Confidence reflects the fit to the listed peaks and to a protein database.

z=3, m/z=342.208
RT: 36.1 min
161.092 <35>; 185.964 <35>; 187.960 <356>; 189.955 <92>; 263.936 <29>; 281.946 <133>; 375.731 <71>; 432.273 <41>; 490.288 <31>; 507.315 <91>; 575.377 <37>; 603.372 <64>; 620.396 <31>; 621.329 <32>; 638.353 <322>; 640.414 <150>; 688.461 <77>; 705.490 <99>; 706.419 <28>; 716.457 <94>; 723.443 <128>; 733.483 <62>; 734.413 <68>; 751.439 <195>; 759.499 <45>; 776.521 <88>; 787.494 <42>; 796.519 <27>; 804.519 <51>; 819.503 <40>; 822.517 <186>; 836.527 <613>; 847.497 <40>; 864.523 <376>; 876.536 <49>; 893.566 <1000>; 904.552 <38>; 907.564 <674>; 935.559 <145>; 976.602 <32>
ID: MPRPRLLAA
Probability correct: 99%
Calculated monoisotopic mass: 1023.6012 Da; Explained intensity: 70%; Cleavages seen: 7 of 8; Source protein: Lactadherin (MFGE8, Q08431); Measured neutral mass: 1023.602 Da; Residues whose order the peaks leave open: P4-R5
Peaks accounted for: y8 (893.566), a8 (907.564), a7 (836.527), b7 (864.523), b5 (638.353), b6 (751.439), y6 (640.414), b8 (935.559), a6 (723.443), internal-PRPR (507.315), b6-NH3 (734.413), internal-PRPRLL (733.483), y8-NH3 (876.536), b7-NH3 (847.497), y2 (161.092), b5-NH3 (621.329), internal-PRPRL (620.396), y7 (796.519)

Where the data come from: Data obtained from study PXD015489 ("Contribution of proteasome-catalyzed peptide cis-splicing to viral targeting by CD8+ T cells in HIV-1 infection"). Sampled organism(s): Homo sapiens. The sample: strain: C8166; material: T cell line cells; treatment: HIV-1 IIIB infection; extract: HLA class I-bound peptides (W6/32 immunoprecipitation). Take into account that no protease digestion was applied to these peptides. MS instrument: Orbitrap Fusion Lumos.